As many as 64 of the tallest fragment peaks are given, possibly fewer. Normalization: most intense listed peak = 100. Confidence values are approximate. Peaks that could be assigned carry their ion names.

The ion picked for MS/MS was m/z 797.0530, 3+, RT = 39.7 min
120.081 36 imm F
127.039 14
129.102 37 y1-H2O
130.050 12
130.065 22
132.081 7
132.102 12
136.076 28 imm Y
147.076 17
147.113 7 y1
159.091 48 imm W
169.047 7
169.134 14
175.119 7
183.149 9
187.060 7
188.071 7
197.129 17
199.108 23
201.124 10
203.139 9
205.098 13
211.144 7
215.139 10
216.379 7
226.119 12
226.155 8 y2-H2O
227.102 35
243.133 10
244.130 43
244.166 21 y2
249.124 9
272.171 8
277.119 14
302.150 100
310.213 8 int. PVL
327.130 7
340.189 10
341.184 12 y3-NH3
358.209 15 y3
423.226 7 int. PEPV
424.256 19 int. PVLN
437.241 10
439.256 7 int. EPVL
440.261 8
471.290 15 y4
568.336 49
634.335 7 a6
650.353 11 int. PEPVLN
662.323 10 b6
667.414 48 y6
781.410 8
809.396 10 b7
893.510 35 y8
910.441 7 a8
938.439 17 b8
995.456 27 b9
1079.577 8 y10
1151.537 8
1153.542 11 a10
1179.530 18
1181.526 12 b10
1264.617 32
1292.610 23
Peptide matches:
* AGDRVYFEGWEGEPEPVLNPK (confident)
Elemental formula: C109H157N27O34 | Theoretical neutral mass: 2388.1386 Da | Cleavages seen: 12 of 20 | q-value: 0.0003 | Source protein: Multisynthetase complex auxiliary component p43 (AA0117_g6564, A0A177DL17)

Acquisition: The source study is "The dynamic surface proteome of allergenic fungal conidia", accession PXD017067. The sample: organism: Alternaria alternata; material: resting conidia. Proteolytic enzyme: trypsin. Instrument: Q Exactive.